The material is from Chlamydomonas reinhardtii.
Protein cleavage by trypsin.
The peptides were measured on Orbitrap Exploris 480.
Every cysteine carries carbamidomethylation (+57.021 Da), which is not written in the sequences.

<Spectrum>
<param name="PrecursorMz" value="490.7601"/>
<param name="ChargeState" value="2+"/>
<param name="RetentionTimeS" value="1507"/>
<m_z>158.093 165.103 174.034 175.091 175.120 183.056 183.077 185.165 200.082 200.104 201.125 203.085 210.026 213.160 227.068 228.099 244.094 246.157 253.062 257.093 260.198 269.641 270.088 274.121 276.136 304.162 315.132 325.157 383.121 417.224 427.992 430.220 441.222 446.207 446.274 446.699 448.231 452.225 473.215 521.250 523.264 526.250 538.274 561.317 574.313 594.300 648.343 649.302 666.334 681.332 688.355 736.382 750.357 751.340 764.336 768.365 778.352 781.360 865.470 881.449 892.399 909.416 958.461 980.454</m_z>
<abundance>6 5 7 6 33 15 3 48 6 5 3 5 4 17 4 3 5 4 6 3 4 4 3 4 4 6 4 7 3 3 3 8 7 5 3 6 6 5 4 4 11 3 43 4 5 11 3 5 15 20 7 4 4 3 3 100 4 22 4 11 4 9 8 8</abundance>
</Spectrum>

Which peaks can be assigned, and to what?
y1-NH3 = 158.093 | y1 = 175.120 | a2 = 185.165 | int. LS = 201.125 | b2 = 213.160 | y3 = 452.225 | y4 = 523.264 | y5 = 594.300 | y6 = 681.332 | y7-H2O = 750.357 | y7-NH3 = 751.340 | y7 = 768.365 | y8 = 881.449

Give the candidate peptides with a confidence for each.
VLSSAAYNR
Certainty: very high

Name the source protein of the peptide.
Uncharacterized protein (CHLRE_09g405100v5, A8J1Q4), residues 35 to 43.

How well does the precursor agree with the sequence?
The theoretical value, m/z 490.7616, yields a relative error of -3.1 ppm.